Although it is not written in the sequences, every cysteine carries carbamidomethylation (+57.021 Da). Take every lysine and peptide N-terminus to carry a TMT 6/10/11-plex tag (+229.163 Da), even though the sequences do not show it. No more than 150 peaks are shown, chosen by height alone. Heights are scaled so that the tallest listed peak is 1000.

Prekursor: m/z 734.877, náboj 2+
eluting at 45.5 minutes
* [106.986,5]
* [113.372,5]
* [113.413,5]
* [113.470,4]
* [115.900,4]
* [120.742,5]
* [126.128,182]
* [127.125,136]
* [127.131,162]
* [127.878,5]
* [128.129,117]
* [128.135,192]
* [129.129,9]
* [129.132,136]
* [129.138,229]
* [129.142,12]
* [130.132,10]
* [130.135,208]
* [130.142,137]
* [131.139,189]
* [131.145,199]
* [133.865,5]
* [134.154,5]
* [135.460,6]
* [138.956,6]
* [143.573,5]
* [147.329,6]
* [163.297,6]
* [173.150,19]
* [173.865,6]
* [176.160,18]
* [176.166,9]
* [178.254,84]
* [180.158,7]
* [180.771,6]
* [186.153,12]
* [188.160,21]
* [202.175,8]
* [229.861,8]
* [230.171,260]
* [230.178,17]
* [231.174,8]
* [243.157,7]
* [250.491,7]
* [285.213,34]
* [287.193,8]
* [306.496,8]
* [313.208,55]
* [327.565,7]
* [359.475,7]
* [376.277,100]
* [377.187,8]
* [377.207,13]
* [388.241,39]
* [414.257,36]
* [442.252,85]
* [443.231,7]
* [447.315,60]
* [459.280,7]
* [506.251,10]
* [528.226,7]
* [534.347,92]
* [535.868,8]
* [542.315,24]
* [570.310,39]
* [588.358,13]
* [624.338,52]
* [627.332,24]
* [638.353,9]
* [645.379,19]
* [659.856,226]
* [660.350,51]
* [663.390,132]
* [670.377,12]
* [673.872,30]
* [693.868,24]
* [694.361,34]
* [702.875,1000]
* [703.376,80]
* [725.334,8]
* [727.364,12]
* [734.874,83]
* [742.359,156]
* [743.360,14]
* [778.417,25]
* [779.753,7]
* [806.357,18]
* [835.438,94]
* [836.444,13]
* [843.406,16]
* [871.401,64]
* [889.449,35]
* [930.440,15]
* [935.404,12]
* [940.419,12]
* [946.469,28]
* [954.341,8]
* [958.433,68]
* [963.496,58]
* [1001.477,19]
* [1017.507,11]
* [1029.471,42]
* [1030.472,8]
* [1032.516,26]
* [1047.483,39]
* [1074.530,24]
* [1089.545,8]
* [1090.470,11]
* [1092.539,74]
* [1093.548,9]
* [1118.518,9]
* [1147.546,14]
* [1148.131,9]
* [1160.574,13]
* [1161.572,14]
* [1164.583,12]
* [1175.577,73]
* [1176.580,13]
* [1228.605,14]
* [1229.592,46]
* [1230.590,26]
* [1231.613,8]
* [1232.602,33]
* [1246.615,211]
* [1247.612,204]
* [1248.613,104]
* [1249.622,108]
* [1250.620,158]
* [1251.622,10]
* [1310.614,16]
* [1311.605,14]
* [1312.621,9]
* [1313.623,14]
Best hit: M(ox)EQGDESAK, secure, 99%
Modified residues: oxidation on M1
Backbone bonds with an ion: 8 of 8
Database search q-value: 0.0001
Explained peaks: 376.277: y1, 447.315: y2, 534.347: y3, 663.390: y4, 778.417: y5, 835.438: y6, 963.496: y7, 1092.539: y8, 377.207: b1, 506.251: b2, 806.357: b5, 935.404: b6, 645.379: y4-H2O, 946.469: y7-NH3, 1074.530: y8-H2O, 442.252: b2-CH4SO, 570.310: b3-CH4SO, 627.332: b4-CH4SO, 742.359: b5-CH4SO, 871.401: b6-CH4SO, 958.433: b7-CH4SO, 1029.471: b8-CH4SO, 702.875: precursor-CH4SO(2+), 734.874: precursor(2+), 230.171: whole tag, 126.128: reporter ion, 127.125: reporter ion, 127.131: reporter ion, 128.129: reporter ion, 128.135: reporter ion, 129.129: reporter ion, 129.132: reporter ion, 129.138: reporter ion, 129.142: reporter ion, 130.132: reporter ion, 130.135: reporter ion, 130.142: reporter ion, 131.139: reporter ion, 131.145: reporter ion, 231.174: whole tag M+1, 703.376: precursor-CH4SO(2+) M+1, 743.360: b5-CH4SO M+1, 836.444: y6 M+1, 1030.472: b8-CH4SO M+1, 1093.548: y8 M+1

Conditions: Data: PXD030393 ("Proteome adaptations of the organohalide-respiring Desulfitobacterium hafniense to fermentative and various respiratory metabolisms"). Sample species: Desulfitobacterium hafniense DCB-2. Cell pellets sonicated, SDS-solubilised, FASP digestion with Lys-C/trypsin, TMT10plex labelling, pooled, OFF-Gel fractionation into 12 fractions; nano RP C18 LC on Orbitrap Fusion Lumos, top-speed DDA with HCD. Conditions of this sample: strain: DCB-2; material: cells; extract: OFF-Gel peptide fraction; fraction: 01. Proteolysis was carried out with trypsin. Instrument: Orbitrap Fusion Lumos; fragmentation: HCD.